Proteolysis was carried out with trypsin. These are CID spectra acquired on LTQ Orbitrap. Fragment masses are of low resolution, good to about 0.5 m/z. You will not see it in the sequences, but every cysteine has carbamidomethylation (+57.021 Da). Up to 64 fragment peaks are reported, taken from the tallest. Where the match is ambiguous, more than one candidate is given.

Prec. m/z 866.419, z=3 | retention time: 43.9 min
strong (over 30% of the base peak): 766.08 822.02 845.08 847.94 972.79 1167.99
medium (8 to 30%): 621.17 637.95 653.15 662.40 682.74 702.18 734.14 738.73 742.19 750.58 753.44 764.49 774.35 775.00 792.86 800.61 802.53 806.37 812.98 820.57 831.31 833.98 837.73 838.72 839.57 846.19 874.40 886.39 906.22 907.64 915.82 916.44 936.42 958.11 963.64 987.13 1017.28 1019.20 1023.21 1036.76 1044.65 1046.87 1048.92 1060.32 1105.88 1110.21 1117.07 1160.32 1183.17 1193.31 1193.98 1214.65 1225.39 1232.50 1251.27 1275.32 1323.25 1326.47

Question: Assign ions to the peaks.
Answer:
| m/z | ion |
|---|---|
| 653.15 | y5+ |
| 766.08 | y6+ +L |
| 936.42 | y8+ +AV |
| 916.44 | b17++ |
| 972.79 | b18++ +L |
| 1036.76 | b19++ +K |
| 1167.99 | b21++ +M[+15.9949]D |
| 1232.50 | b22++ +E |
| 822.02 | b22+++ |
| 831.31 | b15++ or a8+ |

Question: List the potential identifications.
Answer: MKQVGSVEVPQEAFMAVLKM[+15.9949]DED
Estimated confidence: 0.98
Next best: none

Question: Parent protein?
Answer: Elongation factor 4 (lepA, A0A2T5ILN8), residues 585 to 607.

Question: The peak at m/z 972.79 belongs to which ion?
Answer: The identity of the m/z 972.79 peak is b18++: the first 18 residues (MKQVGSVEVPQEAFMAVL), charge 2+.

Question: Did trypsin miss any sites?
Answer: The missed-cleavage count is 2, with no cut after K2 and K19.